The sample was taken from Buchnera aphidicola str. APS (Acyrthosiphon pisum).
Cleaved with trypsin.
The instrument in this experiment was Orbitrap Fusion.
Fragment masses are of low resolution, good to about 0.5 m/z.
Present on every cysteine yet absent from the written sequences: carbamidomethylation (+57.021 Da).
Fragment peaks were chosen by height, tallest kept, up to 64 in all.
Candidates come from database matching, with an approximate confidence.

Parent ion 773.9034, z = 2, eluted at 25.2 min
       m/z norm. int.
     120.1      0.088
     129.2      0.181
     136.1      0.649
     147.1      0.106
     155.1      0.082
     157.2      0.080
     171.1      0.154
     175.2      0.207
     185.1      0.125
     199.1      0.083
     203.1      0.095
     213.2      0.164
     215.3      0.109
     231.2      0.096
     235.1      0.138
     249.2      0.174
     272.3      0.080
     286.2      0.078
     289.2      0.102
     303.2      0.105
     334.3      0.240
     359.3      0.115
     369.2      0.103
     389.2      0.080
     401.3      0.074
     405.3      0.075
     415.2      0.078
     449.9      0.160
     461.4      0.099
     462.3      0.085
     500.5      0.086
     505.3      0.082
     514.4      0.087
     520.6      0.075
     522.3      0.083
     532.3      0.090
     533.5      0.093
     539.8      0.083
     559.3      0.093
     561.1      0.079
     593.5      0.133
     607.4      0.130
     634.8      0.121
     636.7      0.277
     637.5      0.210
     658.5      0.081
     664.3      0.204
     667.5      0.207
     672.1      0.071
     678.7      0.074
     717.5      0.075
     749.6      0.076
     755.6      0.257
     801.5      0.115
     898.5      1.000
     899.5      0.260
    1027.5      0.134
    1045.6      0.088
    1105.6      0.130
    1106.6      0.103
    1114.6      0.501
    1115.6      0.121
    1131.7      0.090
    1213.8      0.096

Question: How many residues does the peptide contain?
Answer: A total of 14 residues.

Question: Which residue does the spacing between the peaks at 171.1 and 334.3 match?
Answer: The two peaks differ by 163.2; this matches tyrosine (Y), residue mass 163.1.

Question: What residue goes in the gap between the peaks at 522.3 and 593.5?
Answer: With a residue mass of 71.0, alanine (A) matches the gap of 71.2.

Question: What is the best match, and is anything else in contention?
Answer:
1) LGYVSEPHAAIAYR (0.99)

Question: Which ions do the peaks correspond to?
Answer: {"136.1": "immonium Y", "157.2": "y1-H2O+", "171.1": "b2+", "175.2": "y1+", "334.3": "b3+", "401.3": "y7++", "405.3": "a4+", "415.2": "b4-H2O+", "449.9": "y8++", "505.3": "y4-NH3+ or y9-H2O++", "514.4": "y9++", "522.3": "y4+", "593.5": "y5+", "607.4": "y11++", "664.3": "y6+", "717.5": "y13++", "801.5": "y7+", "898.5": "y8+", "899.5": "y8+ isotope", "1027.5": "y9+", "1114.6": "y10+", "1115.6": "y10+ isotope", "1213.8": "y11+"}